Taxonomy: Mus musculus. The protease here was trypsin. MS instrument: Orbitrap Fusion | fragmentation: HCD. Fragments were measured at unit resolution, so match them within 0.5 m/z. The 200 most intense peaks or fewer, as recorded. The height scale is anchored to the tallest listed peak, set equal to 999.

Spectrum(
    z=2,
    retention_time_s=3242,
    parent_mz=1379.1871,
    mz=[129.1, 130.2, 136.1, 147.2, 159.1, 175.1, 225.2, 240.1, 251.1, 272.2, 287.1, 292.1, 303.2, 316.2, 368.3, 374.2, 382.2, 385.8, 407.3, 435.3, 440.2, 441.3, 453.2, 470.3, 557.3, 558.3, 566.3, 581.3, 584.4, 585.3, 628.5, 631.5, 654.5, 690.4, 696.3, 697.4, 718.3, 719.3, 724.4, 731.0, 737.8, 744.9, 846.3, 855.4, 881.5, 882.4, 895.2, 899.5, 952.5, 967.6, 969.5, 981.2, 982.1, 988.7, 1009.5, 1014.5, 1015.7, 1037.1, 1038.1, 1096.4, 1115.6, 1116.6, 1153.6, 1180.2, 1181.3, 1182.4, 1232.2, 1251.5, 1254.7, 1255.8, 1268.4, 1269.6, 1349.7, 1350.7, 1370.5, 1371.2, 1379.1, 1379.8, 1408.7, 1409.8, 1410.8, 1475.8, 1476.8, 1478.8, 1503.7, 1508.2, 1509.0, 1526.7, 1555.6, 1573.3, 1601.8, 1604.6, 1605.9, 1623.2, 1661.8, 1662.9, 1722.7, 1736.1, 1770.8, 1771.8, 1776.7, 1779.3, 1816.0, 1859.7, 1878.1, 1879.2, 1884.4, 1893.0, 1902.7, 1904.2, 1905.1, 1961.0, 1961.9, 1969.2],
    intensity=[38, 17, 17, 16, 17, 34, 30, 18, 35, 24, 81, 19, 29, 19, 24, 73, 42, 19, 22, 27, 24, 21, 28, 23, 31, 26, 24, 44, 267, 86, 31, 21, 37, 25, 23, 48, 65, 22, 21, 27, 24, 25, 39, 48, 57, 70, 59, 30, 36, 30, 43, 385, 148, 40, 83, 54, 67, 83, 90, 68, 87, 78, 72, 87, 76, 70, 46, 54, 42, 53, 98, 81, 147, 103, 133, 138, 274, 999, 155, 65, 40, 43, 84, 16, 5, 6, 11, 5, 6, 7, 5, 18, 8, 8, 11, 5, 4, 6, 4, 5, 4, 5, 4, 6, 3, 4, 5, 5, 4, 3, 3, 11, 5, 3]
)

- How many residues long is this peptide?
  Peptide length = 26 residues.

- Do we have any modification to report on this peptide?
  Modifications to report: none.

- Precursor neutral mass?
  By the relation M = (m/z − 1.00728) × 2, M is 2756.360 Da.

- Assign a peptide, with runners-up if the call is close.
  LHMAQHYQSGPVPGTAINGTLPLSHM, 99%

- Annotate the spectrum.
  287.1 → y2
374.2 → y3
584.4 → y5
697.4 → y6
855.4 → y8
969.5 → y9
1254.7 → y12
1408.7 → y14
1661.8 → y17
251.1 → b2
382.2 → b3
453.2 → b4
581.3 → b5
718.3 → b6
881.5 → b7
1009.5 → b8
1096.4 → b9
1349.7 → b12
895.2 → b17²⁺
470.3 → y4-NH3
566.3 → y5-H2O
952.5 → y9-NH3
435.3 → b4-H2O
690.4 → a6
1475.8 → a14
1370.5 → precursor-H2O²⁺
136.1 → Imm-Y
585.3 → y5 13C
719.3 → b6 13C
1350.7 → b12 13C
1409.8 → y14 13C
1662.9 → y17 13C

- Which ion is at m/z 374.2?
  The signal at m/z 374.2 corresponds to y3, namely the last 3 residues (SHM), charge 1+.

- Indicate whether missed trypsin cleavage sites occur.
  No site was missed.

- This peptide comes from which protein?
  SRY (sex determining region Y)-box 2 (Sox2, Q60I23), residues 294 to 319.